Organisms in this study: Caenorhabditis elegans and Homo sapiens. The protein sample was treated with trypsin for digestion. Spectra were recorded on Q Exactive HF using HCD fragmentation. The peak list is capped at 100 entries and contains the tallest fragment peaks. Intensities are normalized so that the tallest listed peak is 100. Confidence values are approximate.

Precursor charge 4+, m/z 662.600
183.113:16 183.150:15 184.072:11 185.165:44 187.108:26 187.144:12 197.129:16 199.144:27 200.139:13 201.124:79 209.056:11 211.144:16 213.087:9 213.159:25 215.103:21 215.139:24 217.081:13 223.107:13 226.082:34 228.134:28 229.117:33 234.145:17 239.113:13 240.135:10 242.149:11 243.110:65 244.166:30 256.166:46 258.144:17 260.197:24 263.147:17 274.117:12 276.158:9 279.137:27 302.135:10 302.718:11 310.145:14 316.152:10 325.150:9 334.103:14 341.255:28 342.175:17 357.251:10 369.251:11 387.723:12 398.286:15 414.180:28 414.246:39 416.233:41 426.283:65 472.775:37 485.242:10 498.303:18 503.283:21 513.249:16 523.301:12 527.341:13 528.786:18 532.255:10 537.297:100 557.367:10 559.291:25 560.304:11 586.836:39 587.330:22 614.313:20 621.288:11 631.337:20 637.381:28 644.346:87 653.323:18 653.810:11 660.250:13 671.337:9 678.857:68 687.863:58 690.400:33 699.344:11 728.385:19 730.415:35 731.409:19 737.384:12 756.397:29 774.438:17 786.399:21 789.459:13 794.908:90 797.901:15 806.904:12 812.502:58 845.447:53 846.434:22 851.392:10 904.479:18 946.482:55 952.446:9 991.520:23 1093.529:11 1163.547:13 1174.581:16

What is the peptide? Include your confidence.
RVAVPNHGLEVDSVDLTDVQNLEK, confident, 99%

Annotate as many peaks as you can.
276.158,y2
503.283,y4
631.337,y5
730.415,y6
845.447,y7
946.482,y8
1174.581,y10
426.283,b4
637.381,b6
774.438,b7
387.723,b7 2+
416.233,b8 2+
472.775,b9 2+
537.297,b10 2+
586.836,b11 2+
644.346,b12 2+
687.863,b13 2+
737.384,b14 2+
794.908,b15 2+
258.144,y2-H2O
614.313,y5-NH3
528.786,b10-NH3 2+
678.857,b13-H2O 2+
728.385,b14-H2O 2+
786.399,b15-NH3 2+
398.286,a4
302.135,internal VDS
316.152,internal TDV
342.175,internal VQN

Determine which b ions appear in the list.
b4, b6, b7, b8, b9, b10, b11, b12, b13, b14 and b15.

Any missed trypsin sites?
Cleavage was missed after R1, for a total of 1.